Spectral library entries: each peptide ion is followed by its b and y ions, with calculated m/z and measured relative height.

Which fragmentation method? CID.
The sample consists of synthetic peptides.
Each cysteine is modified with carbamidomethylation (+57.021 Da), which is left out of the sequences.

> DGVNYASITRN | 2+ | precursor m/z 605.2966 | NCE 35
<pre>
272.124  15 = b3
289.162  15 = y2
386.167  12 = b4
390.210  55 = y3
412.717  9 = y7(2+)
469.738  15 = y8(2+)
503.294  33 = y4
519.272  6 = y9(2+)
539.270  91 = b10(2+)
547.783  30 = y10(2+)
549.230  39 = b5
590.326  100 = y5
620.267  15 = b6
661.363  88 = y6
707.299  9 = b7
820.384  18 = b8
824.426  39 = y7
921.431  12 = b9
938.469  30 = y8
1077.532  24 = b10
</pre>

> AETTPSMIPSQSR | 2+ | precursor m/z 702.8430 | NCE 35
<pre>
262.151  1 = y2
302.135  1 = b3
403.182  9 = b4
477.242  2 = y4
500.235  1 = b5
501.755  24 = y9(2+)
552.279  11 = y10(2+)
574.294  100 = y5
587.267  2 = b6
602.803  8 = y11(2+)
667.324  2 = y12(2+)
687.378  20 = y6
718.308  5 = b7
818.419  4 = y7
831.392  36 = b8
905.451  3 = y8
1002.504  84 = y9
1103.551  4 = y10
1143.535  2 = b11
1204.599  2 = y11
1230.567  1 = b12
</pre>

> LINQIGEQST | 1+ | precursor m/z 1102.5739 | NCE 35
<pre>
469.277  14 = b4
521.220  2 = y5
582.361  33 = b5
634.304  17 = y6
639.382  6 = b6
762.363  10 = y7
768.425  30 = b7
876.406  32 = y8
896.484  87 = b8
983.516  100 = b9
</pre>

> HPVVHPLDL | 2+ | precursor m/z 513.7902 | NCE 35
<pre>
235.119  9 = b2
247.129  4 = y2
285.661  7 = b5(2+)
334.187  7 = b3
347.200  1 = y6(2+)
390.729  34 = b7(2+)
396.734  2 = y7(2+)
433.256  8 = b4
445.261  36 = y8(2+)
448.243  100 = b8(2+)
457.266  61 = y4
570.315  34 = b5
594.325  2 = y5
693.393  9 = y6
780.452  7 = b7
792.461  8 = y7
889.514  20 = y8
895.478  20 = b8
</pre>

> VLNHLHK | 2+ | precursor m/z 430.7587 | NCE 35
<pre>
147.113  32 = y1
213.160  37 = b2
284.172  21 = y2
324.682  42 = y5(2+)
327.203  11 = b3
357.706  16 = b6(2+)
381.224  58 = y6(2+)
397.256  16 = y3
464.262  11 = b4
534.315  26 = y4
577.346  37 = b5
648.358  100 = y5
714.405  95 = b6
761.442  5 = y6
</pre>

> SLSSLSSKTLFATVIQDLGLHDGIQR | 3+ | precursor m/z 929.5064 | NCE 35
<pre>
294.659  5 = y5(2+)
303.178  5 = y2
363.188  5 = y6(2+)
375.187  2 = b4
395.719  4 = b8(2+)
416.262  4 = y3
419.730  4 = y7(2+)
446.243  4 = b9(2+)
448.241  11 = y8(2+)
473.283  61 = y4
488.271  11 = b5
504.783  30 = y9(2+)
562.296  11 = y10(2+)
575.304  64 = b6
576.319  14 = b11(2+)
588.310  43 = y5
611.838  11 = b12(2+)
626.326  20 = y11(2+)
662.336  12 = b7
682.868  18 = y12(2+)
711.896  14 = b14(2+)
725.369  73 = y6
732.402  14 = y13(2+)
768.438  14 = b15(2+)
782.926  36 = y14(2+)
790.430  18 = b8
818.444  20 = y15(2+)
832.467  9 = b16(2+)
838.453  50 = y7
889.980  14 = b17(2+)
891.478  18 = b9
891.979  80 = y16(2+)
895.474  98 = y8
946.522  14 = b18(2+)
948.521  20 = y17(2+)
975.033  11 = b19(2+)
999.044  59 = y18(2+)
1004.562  32 = b10
1008.559  50 = y9
1031.575  11 = b20(2+)
1063.092  23 = y19(2+)
1100.105  46 = b21(2+)
1106.608  46 = y20(2+)
1123.585  54 = y10
1150.124  100 = y21(2+)
1151.631  71 = b11
1157.618  48 = b22(2+)
1186.129  38 = b23(2+)
1206.666  23 = y22(2+)
1222.668  34 = b12
1242.671  16 = b24(2+)
1250.182  14 = y23(2+)
1251.644  52 = y11
1293.698  45 = y24(2+)
1306.700  21 = b25(2+)
1323.715  11 = b13
1350.240  2 = y25(2+)
1364.728  30 = y12
1422.784  18 = b14
1463.797  4 = y13
1535.868  4 = b15
1564.844  4 = y14
1635.881  2 = y15
1663.927  2 = b16
1778.953  12 = b17
1782.950  4 = y16
</pre>

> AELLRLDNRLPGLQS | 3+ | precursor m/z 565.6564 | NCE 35
<pre>
201.087  4 = b2
234.108  2 = y2
314.171  1 = b3
500.265  1 = y9(2+)
501.267  9 = y5
541.309  4 = b9(2+)
583.356  1 = b5
597.851  21 = b10(2+)
634.857  1 = y11(2+)
646.378  2 = b11(2+)
674.888  7 = b12(2+)
691.399  4 = y12(2+)
731.430  80 = b13(2+)
747.941  20 = y13(2+)
795.460  100 = b14(2+)
811.467  7 = b7
812.462  3 = y14(2+)
</pre>

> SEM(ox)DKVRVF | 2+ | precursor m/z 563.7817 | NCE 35
<pre>
217.082  9 = b2
421.256  45 = y3
431.708  68 = b7(2+)
455.744  100 = y7(2+)
479.144  23 = b4
481.242  59 = b8(2+)
520.324  50 = y4
607.239  5 = b5
648.419  41 = y5
706.308  14 = b6
763.446  27 = y6
862.409  5 = b7
910.482  9 = y7
</pre>

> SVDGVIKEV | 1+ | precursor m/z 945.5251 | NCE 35
<pre>
359.156  2 = b4
375.224  18 = y3
458.225  10 = b5
488.308  18 = y4
571.309  13 = b6
587.376  1 = y5
644.398  26 = y6
699.404  8 = b7
759.425  12 = y7
828.446  100 = b8
</pre>

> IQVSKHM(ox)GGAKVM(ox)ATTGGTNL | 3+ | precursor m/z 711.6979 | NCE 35
<pre>
242.150  8 = b2
246.145  6 = y2
461.235  3 = y5
562.283  6 = y6
577.311  6 = b11(2+)
590.306  3 = y12(2+)
618.816  6 = y13(2+)
626.845  6 = b12(2+)
647.327  39 = y14(2+)
693.404  42 = b6
700.363  100 = b13(2+)
734.368  3 = y8
735.881  11 = b14(2+)
786.405  25 = b15(2+)
836.929  31 = b16(2+)
865.440  19 = b17(2+)
881.403  14 = y9
893.951  14 = b18(2+)
897.461  17 = b8
944.474  89 = b19(2+)
946.472  56 = y19(2+)
1010.501  6 = y20(2+)
</pre>